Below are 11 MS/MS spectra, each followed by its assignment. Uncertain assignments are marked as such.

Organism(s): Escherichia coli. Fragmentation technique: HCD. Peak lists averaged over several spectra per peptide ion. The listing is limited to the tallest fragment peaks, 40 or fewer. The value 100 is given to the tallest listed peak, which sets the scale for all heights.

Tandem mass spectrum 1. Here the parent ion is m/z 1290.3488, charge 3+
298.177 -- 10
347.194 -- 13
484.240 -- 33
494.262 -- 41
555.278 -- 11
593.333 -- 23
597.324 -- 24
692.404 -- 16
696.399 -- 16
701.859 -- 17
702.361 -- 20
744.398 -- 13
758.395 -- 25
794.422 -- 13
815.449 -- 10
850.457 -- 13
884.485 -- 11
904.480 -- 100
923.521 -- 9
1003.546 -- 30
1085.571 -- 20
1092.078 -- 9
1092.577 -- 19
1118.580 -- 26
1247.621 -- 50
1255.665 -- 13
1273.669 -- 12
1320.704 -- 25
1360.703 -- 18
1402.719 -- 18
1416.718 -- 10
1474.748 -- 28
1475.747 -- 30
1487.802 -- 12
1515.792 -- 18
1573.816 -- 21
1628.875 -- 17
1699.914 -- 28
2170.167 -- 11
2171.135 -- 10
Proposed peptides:
1) LVSDDKKDTGTIEIIAPLSGEIVNIEDVPDVVFAEK [90%]
Mods: none
Calculated mass: 3868.0245 Da
Peak identities: 347.194 y3, 494.262 y4, 593.333 y5, 692.404 y6, 904.480 y8, 1003.546 y9, 1118.580 y10, 1247.621 y11, 1360.703 y12, 1474.748 y13, 1573.816 y14, 1085.571 y20^2, 1273.669 b12, 1402.719 b13, 701.859 b13^2, 1515.792 b14, 758.395 b14^2, 1628.875 b15, 1699.914 b16, 850.457 b16^2, 1092.078 b21^2, 1255.665 b12-H2O, 1487.802 a14, 298.177 int PLS, 484.240 int PLSGE, 597.324 int PLSGEI, 702.361 b13^2+i, 1092.577 b21^2+i, 1475.747 y13+i

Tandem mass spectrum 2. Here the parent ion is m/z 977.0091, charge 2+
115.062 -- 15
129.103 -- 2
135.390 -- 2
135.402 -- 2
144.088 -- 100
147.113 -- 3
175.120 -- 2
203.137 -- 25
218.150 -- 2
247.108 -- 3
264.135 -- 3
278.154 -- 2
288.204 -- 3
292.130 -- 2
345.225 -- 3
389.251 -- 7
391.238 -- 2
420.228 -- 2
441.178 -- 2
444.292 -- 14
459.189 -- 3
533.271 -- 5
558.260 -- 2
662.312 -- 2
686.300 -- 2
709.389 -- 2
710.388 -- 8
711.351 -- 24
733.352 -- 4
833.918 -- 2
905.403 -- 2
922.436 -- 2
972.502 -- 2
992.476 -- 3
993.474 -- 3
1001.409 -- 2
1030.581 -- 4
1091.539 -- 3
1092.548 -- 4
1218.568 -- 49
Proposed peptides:
1) LRQYTTVVADTGDIAAMK [90%]
Mods: none
Calculated mass: 1952.0037 Da
Peak identities: 147.113 y1, 278.154 y2, 420.228 y4, 992.476 y10, 1091.539 y11, 129.103 y1-H2O

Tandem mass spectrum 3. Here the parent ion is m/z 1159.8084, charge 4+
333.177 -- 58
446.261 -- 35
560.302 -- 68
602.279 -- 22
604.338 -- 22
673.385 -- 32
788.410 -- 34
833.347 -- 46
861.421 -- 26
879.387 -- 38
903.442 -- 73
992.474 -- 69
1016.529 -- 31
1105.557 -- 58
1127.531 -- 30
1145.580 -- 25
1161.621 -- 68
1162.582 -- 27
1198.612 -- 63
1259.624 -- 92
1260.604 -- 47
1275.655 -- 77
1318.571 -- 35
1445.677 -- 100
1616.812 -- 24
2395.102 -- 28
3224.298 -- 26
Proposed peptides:
1) LMEQYDVLILGIPTWDFGEIQEDWEAVWDQLDDLNLEGK [90%]
Mods: none
Calculated mass: 4635.2043 Da
Peak identities: 333.177 y3, 446.261 y4, 560.302 y5, 673.385 y6, 788.410 y7, 903.442 y8, 1016.529 y9, 1259.624 y11, 1445.677 y12, 879.387 b7, 992.474 b8, 1105.557 b9, 1275.655 b11

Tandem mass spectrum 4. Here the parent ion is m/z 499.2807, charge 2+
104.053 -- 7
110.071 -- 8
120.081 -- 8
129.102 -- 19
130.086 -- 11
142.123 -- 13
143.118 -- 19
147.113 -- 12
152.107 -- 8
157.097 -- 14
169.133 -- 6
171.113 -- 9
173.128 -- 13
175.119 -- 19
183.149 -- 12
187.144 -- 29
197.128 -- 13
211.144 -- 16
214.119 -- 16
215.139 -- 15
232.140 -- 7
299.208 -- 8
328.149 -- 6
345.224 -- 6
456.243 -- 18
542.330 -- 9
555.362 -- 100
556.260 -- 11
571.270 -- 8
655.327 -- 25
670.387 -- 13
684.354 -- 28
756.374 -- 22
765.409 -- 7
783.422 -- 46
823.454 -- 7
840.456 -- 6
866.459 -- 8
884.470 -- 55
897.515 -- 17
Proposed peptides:
1) LTVLDSLSK with a sodium ion in place of a proton (+21.982 Da) (unlocalised) [99%]
Peak identities: 456.243 y4, 571.270 y5, 684.354 y6, 783.422 y7, 884.470 y8, 215.139 b2, 765.409 y7-H2O, 866.459 y8-H2O, 197.128 b2-H2O, 187.144 a2

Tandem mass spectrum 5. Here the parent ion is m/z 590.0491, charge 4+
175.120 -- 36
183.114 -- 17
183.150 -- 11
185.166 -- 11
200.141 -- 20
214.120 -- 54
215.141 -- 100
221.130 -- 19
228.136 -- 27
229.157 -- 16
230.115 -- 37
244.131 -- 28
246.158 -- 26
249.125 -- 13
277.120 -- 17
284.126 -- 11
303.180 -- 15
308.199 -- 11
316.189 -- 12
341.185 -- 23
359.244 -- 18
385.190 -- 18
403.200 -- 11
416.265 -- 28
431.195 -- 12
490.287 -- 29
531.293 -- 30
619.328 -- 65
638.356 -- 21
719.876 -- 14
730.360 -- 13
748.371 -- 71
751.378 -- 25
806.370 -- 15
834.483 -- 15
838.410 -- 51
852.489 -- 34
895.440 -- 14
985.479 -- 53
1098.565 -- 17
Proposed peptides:
1) LNMLHYFPDKLFSGYDIQR [99%]
Mods: none
Calculated mass: 2356.1674 Da
Peak identities: 175.120 y1, 303.180 y2, 416.265 y3, 531.293 y4, 751.378 y6, 838.410 y7, 985.479 y8, 1098.565 y9, 719.876 y12^2, 228.136 b2, 200.141 a2, 341.185 int PDK

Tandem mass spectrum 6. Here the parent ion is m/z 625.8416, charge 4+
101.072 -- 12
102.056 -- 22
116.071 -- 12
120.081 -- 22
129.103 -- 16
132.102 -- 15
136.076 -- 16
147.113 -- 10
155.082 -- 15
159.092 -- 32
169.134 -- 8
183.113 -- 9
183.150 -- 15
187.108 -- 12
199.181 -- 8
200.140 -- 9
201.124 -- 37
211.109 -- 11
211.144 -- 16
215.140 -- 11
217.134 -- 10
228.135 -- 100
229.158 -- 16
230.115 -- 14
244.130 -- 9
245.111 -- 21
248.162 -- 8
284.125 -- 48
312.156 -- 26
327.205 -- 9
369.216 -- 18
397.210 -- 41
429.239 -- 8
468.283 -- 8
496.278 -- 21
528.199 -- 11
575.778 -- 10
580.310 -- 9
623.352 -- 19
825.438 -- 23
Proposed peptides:
1) LLQTLIEEEWPDRAIIFANTK [60%]
Peak identities: 147.113 y1, 248.162 y2, 580.310 y5, 623.352 y11^2, 129.103 y1-H2O, 116.071 y2-NH3^2, 199.181 a2, 101.072 immonium Q, 102.056 immonium E, 120.081 immonium F, 159.092 immonium W

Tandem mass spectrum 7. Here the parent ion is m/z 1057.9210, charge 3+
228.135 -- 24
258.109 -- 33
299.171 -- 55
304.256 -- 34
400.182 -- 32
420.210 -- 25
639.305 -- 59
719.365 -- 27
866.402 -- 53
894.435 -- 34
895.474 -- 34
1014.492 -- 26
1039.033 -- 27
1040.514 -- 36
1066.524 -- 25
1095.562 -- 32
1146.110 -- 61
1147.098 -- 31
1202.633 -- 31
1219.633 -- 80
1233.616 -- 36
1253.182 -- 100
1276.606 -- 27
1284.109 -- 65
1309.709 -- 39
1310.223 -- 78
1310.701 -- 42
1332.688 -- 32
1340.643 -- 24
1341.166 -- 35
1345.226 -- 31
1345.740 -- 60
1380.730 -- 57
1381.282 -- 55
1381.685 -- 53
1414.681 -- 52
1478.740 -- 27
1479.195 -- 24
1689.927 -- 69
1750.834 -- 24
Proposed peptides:
1) LNALAAITLTLTADEVATALAQHAEQRPLR [90%]
Mods: none
Calculated mass: 3170.7412 Da
Peak identities: 895.474 y16^2, 1039.033 y19^2, 1095.562 y20^2, 1146.110 y21^2, 1202.633 y22^2, 1253.182 y23^2, 1309.709 y24^2, 1345.226 y25^2, 1380.730 y26^2, 228.135 b2, 299.171 b3, 1310.223 y24^2+i, 1345.740 y25^2+i

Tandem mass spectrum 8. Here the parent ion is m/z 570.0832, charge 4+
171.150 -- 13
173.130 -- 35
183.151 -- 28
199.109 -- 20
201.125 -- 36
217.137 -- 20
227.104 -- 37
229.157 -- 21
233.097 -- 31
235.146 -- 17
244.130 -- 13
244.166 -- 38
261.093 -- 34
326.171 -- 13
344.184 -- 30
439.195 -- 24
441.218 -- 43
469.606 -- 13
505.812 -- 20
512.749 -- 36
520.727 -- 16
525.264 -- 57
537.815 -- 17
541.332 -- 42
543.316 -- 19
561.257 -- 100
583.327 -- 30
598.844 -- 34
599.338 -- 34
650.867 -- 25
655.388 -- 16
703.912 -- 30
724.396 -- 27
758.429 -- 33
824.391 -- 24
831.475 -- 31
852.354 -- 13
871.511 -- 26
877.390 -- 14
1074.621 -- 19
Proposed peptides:
1) M[+15.9949]LIRVEIPIDAPGIDALLRR [90%]
Mods: oxidation on M1
Calculated mass: 2276.3039 Da
Peak identities: 505.812 y9^2, 655.388 y12^2, 703.912 y13^2, 469.606 y13^3, 758.429 b6, 871.511 b7, 541.332 b9^2, 598.844 b10^2, 326.171 int PID, 599.338 b10^2+i

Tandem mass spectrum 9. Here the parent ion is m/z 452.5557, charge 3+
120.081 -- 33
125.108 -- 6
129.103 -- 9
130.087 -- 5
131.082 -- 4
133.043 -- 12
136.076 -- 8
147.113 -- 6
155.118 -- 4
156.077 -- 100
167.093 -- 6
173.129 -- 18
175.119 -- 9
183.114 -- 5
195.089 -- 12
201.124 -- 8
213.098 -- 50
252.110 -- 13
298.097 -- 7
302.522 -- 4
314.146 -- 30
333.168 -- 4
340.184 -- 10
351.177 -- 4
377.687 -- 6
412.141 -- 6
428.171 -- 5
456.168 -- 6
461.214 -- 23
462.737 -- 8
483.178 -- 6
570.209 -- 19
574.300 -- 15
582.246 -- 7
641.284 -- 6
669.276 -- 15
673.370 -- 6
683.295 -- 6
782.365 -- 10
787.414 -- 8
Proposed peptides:
1) LSAC[+57.0215]HNVLFTGH [99%]
Mods: carbamidomethylation on C4
Calculated mass: 1354.6452 Da
Peak identities: 156.077 y1, 213.098 y2, 314.146 y3, 461.214 y4, 574.300 y5, 673.370 y6, 787.414 y7, 462.737 y8^2, 201.124 b2, 683.295 b6, 782.365 b7, 195.089 y2-H2O, 183.114 b2-H2O, 173.129 a2, 252.110 int HN, 298.097 int C[+57.0215]H, 351.177 int HNV, 412.141 int C[+57.0215]HN, 456.168 int SAC[+57.0215]H, 483.178 int AC[+57.0215]HN, 120.081 immonium F, 133.043 immonium C(cam)

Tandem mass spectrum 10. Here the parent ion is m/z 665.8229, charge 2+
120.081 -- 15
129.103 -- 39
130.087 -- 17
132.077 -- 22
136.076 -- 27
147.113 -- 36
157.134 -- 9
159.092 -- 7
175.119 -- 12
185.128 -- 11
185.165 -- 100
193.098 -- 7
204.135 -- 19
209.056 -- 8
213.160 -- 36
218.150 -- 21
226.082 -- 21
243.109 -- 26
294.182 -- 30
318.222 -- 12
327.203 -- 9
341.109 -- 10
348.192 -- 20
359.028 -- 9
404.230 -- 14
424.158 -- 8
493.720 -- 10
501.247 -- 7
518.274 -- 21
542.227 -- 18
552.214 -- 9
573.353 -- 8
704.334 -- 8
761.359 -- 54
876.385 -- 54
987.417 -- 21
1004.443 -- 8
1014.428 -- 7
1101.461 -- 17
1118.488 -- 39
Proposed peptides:
1) LVNQDGGENWAK [99%]
Mods: none
Calculated mass: 1329.6313 Da
Peak identities: 147.113 y1, 218.150 y2, 404.230 y3, 518.274 y4, 704.334 y6, 761.359 y7, 876.385 y8, 1004.443 y9, 1118.488 y10, 213.160 b2, 327.203 b3, 129.103 y1-H2O, 130.087 y1-NH3, 501.247 y4-NH3, 987.417 y9-NH3, 493.720 y9-H2O^2, 1101.461 y10-NH3, 185.165 a2, 243.109 int NQ, 159.092 immonium W

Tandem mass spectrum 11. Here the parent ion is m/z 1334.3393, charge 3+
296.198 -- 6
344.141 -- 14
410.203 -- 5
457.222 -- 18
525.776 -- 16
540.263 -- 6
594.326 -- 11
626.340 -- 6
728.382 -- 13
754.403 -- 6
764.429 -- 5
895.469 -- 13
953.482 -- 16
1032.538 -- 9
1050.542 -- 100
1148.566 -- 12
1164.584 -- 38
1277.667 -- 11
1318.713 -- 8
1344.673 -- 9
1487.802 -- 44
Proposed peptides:
1) LTVEDLTGGNFTITN[+0.9840]GGVFGSLMSTPIINPPQSAILGMH [30%]
2) LTVEDLTGGN[+0.9840]FTITNGGVFGSLMSTPIINPPQSAILGMH [25%]
The fragments leave the site open.
Peak identities for the first candidate: 344.141 y3, 457.222 y4, 728.382 y7, 953.482 y9, 1050.542 y10, 525.776 y10^2, 1164.584 y11, 1277.667 y12, 1487.802 y14, 1032.538 y20^2, 296.198 b3-H2O, 540.263 b5-H2O, 754.403 b7-H2O, 1344.673 b13-NH3, 410.203 int PPQS, 594.326 int PPQSAI